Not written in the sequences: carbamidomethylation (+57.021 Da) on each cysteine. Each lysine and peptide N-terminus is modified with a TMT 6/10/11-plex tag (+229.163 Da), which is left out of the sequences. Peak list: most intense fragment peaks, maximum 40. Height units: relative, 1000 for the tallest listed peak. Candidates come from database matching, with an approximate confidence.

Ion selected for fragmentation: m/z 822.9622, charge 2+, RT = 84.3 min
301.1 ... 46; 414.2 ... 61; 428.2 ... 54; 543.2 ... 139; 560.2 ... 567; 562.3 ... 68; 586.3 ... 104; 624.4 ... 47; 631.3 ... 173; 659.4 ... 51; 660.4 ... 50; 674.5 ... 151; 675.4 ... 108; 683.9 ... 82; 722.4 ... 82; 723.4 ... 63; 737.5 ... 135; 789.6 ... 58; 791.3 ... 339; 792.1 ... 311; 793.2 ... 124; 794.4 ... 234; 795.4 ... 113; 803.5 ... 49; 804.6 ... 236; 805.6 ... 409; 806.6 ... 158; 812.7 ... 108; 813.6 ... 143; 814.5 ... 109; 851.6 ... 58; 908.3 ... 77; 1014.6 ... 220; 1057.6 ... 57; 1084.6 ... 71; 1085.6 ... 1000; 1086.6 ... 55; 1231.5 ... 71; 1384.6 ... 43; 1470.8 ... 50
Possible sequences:
1) ALPLLNYAPTTQN (confidence 99%)
Mods: only the fixed ones | Formula: C72[13C]4H122N17[15N]O22 | Precursor mass error: +0.8 ppm | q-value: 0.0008 | Protein's organism: Synechococcus elongatus
Labelled peaks:
mz,ion
560.2,y_5+
631.3,y_6+
794.4,y_7+
908.3,y_8+
1231.5,y_11+
301.1,b_1+
414.2,b_2+
624.4,b_4+
737.5,b_5+
851.6,b_6+
1014.6,b_7+
1085.6,b_8+
1384.6,b_11+
543.2,y_5-NH3+
1057.6,a_8+
813.6,prec-H2O++
795.4,y_7+ isotope
1086.6,b_8+ isotope

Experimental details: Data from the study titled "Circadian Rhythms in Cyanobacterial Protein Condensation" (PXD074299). The sample material stems from Synechococcus elongatus PCC 7942 = FACHB-805. Recorded for this sample: strain: PCC 7942; time: dusk; extract: insoluble pellet fraction. Protein cleavage by trypsin. The instrument was Orbitrap Fusion Lumos, and the fragmentation method was CID. MS2 resolution: low (0.5 m/z tolerance).